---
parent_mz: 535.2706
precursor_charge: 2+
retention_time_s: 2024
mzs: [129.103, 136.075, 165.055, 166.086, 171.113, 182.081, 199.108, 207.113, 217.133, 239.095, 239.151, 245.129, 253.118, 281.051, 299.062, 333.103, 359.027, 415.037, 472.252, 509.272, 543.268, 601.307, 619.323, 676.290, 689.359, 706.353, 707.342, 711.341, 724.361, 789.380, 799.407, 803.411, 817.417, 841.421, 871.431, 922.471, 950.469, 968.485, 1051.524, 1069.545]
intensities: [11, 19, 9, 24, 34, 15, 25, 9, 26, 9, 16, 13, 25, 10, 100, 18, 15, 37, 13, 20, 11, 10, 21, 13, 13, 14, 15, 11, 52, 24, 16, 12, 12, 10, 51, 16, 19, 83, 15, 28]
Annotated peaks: y1 (166.09); y2 (253.12); y4 (509.27); y6 (724.36); y7 (871.43); y8 (968.49); b2 (199.11); b6 (689.36); b7 (817.42); y5-18 (619.32); y6-18 (706.35); y6-17 (707.34); y8-18 (950.47); b7-18 (799.41); a2 (171.11); PF-28 internal (217.13); PF internal (245.13); SQKQ internal (472.25)
First choice: TPFSQKQSF
Confidence: 99%
PTMs: none
Elemental formula: C49H72N12O15
Theoretical neutral mass: 1068.5240 Da
Cleavages seen: 7 of 8
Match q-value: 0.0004
Protein: Neurite extension and migration factor (NEXMIF, Q5QGS0)
Location: 604-612
Species: Homo sapiens
Neutral mass: 1068.527 Da
Residues the ladder does not order: S4-Q5

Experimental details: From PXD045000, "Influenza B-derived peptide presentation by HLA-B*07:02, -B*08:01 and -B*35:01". This one is from Homo sapiens. Sample details: strain: C1R.B*35:01; material: B-lymphoblastoid cells; genotype: transfected with HLA-B*35:01; treatment: uninfected; extract: HLA class I peptides immunopurified with W6/32 antibody; fraction: pool 4. These peptides were analyzed without prior protease digestion. Data acquired on Q Exactive.